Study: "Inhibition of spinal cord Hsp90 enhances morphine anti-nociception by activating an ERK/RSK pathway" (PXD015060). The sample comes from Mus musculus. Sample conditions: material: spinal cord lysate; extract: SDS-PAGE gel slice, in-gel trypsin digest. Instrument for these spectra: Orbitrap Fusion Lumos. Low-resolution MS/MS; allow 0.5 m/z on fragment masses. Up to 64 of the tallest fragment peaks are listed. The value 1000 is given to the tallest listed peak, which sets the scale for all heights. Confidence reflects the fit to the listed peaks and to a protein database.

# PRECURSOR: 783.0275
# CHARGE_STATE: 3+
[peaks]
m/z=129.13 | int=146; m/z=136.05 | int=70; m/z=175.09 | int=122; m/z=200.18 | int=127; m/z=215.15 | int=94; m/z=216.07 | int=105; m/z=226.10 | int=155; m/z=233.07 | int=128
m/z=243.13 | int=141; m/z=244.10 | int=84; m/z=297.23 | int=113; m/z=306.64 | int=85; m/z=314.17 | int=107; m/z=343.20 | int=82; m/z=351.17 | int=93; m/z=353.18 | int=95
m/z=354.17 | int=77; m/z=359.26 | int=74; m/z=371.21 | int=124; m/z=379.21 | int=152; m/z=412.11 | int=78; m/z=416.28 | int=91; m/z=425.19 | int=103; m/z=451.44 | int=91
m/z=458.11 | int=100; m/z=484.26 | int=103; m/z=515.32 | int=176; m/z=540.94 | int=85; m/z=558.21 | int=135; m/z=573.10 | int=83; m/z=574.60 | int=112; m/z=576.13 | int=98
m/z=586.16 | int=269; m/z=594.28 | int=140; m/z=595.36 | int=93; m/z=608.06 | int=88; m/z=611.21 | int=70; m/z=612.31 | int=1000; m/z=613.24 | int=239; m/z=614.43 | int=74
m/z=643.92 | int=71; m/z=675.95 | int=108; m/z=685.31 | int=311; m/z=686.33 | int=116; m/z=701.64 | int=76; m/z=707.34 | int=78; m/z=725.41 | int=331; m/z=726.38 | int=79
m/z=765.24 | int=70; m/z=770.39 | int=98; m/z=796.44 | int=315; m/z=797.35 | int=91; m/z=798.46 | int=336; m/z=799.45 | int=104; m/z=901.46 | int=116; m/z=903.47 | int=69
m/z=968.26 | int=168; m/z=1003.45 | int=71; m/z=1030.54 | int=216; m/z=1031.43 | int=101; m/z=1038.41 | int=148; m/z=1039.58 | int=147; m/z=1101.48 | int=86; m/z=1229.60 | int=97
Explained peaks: y2 +S[+79.9663]K 314.17 | b3 +KDD 359.26 | b6 +GGI 586.16 | b7 +V 685.31 | b7^2 343.20 | b8 +I 798.46 | b9 +C 901.46 | b9^2 451.44 | b10 +E 1030.54 | b12 +AQ 1229.60 | y1-H2O 129.13 | y3-H3PO4 353.18 | y6-H3PO4 594.28 | y7-H3PO4 707.34 | y18-H3PO4^3 612.31 | y20-H3PO4^2 1003.45 | y2-H3PO4 or a2 216.07 | b2-H2O or y3^2 226.10 | b4 or y11^3 416.28 | b7 isotope 686.33 | b8 isotope 799.45 | b10 isotope 1031.43
Candidate: KDDGGIVICEAQNQALPSGHS[+79.9663]K (prob. 60%) / KDDGGIVICEAQNQALPS[+79.9663]GHSK (prob. 40%)
The site of the modification is ambiguous.
Source protein: Cell adhesion molecule 4 (Cadm4, Q8R464); Location: 191-212; Organism: Mus musculus; Precursor neutral mass: 2346.061 Da